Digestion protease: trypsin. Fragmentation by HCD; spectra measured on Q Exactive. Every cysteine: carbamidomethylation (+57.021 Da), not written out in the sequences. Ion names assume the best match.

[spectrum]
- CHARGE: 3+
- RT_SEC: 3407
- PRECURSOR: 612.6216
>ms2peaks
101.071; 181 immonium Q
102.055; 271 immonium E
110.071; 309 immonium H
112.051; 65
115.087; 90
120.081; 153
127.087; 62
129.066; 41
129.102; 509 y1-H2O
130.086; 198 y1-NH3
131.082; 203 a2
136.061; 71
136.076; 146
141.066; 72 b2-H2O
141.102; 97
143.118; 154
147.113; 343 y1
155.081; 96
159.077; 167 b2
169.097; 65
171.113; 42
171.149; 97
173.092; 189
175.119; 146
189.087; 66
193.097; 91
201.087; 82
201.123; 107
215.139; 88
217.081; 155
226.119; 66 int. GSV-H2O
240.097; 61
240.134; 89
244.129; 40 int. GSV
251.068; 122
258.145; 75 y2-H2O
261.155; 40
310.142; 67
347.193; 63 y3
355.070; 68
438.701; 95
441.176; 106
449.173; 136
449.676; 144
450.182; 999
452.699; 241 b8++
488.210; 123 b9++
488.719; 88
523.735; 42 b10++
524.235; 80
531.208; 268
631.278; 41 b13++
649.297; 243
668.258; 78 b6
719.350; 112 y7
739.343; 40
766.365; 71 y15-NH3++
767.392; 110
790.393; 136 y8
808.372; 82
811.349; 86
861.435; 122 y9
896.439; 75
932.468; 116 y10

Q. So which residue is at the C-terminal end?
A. It is lysine (K).

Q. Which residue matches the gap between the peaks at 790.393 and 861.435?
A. The gap amounts to 71.042; the matching residue is alanine (A) at residue mass 71.037.

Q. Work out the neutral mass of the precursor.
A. Taking the proton mass 1.00728 off the m/z and then multiplying by 3 gives 1834.843 Da.

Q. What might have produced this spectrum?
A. SAEQHDVHAAAGSVEAEK (prob. 0.99)

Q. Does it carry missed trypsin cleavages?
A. Zero missed sites.

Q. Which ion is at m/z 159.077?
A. Assignment for m/z 159.077: b2, i.e. the first 2 residues (SA), charge 1+.

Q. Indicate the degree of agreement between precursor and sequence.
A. Using the theoretical m/z of 612.6221, one obtains an error of -0.9 ppm.

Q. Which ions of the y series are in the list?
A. y1, y3, y7, y8, y9 and y10.